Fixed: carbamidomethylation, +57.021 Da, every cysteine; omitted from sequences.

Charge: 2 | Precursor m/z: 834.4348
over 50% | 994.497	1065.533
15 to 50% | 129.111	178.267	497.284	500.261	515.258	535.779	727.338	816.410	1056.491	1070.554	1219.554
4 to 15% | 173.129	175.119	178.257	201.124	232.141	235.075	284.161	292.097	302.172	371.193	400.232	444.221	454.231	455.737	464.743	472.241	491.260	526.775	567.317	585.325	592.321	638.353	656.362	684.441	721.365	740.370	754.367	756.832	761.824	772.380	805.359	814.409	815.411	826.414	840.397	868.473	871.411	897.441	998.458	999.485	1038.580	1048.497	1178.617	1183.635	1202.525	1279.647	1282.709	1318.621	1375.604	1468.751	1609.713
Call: TVTSTIAPAVPDAPDGR
ID confidence: very strong
Runners-up: none close
Modifications: none; Theoretical neutral mass: 1666.8526 Da; Precursor error: +1.5 ppm; Bonds covered: 13 of 16; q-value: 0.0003; Protein's organism: Rhizobium etli; Precursor neutral mass: 1666.855 Da; Residues whose order the peaks leave open: T1-V2, S4-T5, P14-D15
Assignments: 175.119 y1; 232.141 y2; 444.221 y4; 515.258 y5; 727.338 y7; 826.414 y8; 897.441 y9; 994.497 y10; 1065.533 y11; 1178.617 y12; 201.124 b2; 302.172 b3; 1038.580 b11; 284.161 b3-H2O; 371.193 b4-H2O; 472.241 b5-H2O; 585.325 b6-H2O; 656.362 b7-H2O; 173.129 a2

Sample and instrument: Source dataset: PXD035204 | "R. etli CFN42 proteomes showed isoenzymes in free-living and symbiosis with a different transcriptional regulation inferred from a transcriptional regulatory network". Material from Rhizobium etli CFN 42 was analysed. Experimental condition: strain: CFN42; material: free-living cells; setting: free-living culture; time: 6 h growth; medium: minimal medium with ammonium chloride and succinate. Protease used: trypsin. These are HCD spectra acquired on LTQ.